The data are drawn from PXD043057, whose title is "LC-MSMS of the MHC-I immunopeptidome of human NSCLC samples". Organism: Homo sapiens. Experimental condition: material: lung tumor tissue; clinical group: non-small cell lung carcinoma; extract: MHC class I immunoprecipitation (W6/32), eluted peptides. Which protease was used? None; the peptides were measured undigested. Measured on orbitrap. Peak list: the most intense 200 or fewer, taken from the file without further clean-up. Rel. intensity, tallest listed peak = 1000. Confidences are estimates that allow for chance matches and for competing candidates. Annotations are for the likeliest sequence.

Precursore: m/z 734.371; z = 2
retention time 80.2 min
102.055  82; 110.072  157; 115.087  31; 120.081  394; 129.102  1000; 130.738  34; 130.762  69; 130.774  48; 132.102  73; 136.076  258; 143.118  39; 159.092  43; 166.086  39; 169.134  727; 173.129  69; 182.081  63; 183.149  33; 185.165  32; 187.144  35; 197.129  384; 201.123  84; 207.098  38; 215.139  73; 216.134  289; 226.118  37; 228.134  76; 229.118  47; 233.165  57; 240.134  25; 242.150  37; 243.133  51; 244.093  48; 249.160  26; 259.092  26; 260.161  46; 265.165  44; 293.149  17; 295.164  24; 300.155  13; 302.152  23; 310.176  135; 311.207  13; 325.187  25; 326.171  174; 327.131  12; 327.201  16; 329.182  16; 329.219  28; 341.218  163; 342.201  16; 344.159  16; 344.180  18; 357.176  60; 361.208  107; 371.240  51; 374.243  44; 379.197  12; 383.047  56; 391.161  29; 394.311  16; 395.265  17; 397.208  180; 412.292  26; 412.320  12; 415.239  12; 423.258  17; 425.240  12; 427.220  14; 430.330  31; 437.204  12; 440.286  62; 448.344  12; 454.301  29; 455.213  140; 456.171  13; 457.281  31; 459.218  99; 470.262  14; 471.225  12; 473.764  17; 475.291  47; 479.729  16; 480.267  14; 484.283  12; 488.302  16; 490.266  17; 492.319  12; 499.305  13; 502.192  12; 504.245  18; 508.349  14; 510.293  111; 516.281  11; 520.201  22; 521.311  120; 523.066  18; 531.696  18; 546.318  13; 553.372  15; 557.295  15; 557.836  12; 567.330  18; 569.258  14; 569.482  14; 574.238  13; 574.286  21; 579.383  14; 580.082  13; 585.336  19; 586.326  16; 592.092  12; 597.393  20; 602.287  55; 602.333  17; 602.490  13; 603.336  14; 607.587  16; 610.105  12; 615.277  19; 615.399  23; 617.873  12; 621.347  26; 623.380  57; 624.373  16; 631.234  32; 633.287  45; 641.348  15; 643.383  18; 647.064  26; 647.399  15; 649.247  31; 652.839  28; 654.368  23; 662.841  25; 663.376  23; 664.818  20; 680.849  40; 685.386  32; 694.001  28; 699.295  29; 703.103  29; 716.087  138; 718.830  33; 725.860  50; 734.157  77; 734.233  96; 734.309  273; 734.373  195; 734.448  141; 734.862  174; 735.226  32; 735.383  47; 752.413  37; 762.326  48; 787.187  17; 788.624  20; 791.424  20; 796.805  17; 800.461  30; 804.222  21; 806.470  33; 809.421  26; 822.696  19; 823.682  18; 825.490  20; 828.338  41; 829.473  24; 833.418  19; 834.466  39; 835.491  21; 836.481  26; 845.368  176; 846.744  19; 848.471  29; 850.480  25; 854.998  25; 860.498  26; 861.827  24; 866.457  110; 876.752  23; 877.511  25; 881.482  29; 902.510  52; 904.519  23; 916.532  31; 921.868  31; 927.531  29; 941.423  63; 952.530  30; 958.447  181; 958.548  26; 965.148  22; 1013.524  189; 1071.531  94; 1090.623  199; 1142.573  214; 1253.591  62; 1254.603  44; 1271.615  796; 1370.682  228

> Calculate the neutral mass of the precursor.
A neutral mass of 1466.727 Da follows from (m/z − 1.00728) × 2.

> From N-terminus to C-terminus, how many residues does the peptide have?
It has 12 residues.

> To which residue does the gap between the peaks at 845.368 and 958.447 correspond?
Spacing 113.079 -> leucine or isoleucine (L/I), residue mass 113.084.

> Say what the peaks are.
y1 +Y 182.081; y2 +K 310.176; y3 +S 397.208; y4 +L 510.293; y5 +L 623.380; y6 +E 752.413; y7 +N 866.457; y8 +F 1013.524; y9 +E 1142.573; y10 +E 1271.615; y11 +V 1370.682; b2 +PV 197.129; b3 +E 326.171; b4 +E 455.213; b5 +F 602.287; b7 +NE 845.368; b8 +L 958.447; b9 +L 1071.531; y2-NH3 293.149; y3-H2O 379.197; b4-H2O 437.204; b6-NH3 699.295; b7-NH3 828.338; b8-NH3 941.423; a2 169.134; a4 427.220; a5 574.286; prec-NH3^2+ 725.860; prec^2+ 734.373; int. LS-CO 173.129; int. LS 201.123; int. EL-CO 215.139; int. SK 216.134; int. VE 229.118; int. EL 243.133; int. NE 244.093; int. EE 259.092; int. LSK-H2O 311.207; int. LSK 329.219; int. NEL 357.176; int. EFN 391.161; int. NELL 470.262; int. FNEL 504.245; int. EEFN 520.201; imm. E 102.055; imm. F 120.081; imm. Y 136.076

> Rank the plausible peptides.
PVEEFNELLSKY, probability 99%